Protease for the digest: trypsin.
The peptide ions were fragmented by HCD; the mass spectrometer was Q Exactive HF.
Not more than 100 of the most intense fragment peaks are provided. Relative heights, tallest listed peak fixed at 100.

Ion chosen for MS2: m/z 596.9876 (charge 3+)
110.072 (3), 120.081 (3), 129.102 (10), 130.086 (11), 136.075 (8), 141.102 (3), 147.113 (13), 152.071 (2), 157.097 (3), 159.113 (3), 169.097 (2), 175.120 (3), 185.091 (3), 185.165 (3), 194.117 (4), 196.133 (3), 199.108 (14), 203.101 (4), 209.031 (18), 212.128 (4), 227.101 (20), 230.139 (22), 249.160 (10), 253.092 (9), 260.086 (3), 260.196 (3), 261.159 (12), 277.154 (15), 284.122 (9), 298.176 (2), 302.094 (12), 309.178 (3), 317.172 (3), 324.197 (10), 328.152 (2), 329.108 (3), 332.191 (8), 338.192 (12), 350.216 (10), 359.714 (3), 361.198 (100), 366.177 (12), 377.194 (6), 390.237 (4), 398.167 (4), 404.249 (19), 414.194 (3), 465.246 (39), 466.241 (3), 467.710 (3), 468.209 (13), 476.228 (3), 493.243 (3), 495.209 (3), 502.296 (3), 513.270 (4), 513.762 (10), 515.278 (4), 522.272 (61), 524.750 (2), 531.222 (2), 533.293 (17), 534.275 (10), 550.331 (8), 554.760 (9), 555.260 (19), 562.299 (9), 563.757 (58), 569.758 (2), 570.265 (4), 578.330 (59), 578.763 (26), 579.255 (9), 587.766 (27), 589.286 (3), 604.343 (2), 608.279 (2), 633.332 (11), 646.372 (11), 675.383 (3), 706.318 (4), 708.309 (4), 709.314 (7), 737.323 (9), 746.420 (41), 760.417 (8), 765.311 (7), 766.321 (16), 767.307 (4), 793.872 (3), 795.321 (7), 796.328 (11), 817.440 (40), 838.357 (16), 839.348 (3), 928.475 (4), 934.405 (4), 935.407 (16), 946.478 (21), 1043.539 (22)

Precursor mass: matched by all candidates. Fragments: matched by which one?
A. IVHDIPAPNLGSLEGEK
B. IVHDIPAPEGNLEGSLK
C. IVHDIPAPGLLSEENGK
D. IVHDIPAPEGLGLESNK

B fits best.

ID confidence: 99%
Matched peaks:
imm H	110.07
y(1)-H2O	129.10
y(1)-NH3	130.09
y(1)	147.11
a(2)	185.17
y(4)-NH3^2	194.12
y(2)	260.20
int. PEG	284.12
b(6)^2	338.19
b(3)	350.22
int. HDI	366.18
int. PEGN	398.17
y(4)	404.25
b(4)	465.25
y(10)-H2O^2	513.27
y(10)-NH3^2	513.76
b(10)^2	515.28
y(10)^2	522.27
y(5)	533.29
a(5)	550.33
b(5)	578.33
y(6)	646.37
b(6)	675.38
b(7)	746.42
y(7)	760.42
y(8)	817.44
y(9)-H2O	928.48
y(9)	946.48
y(10)	1043.54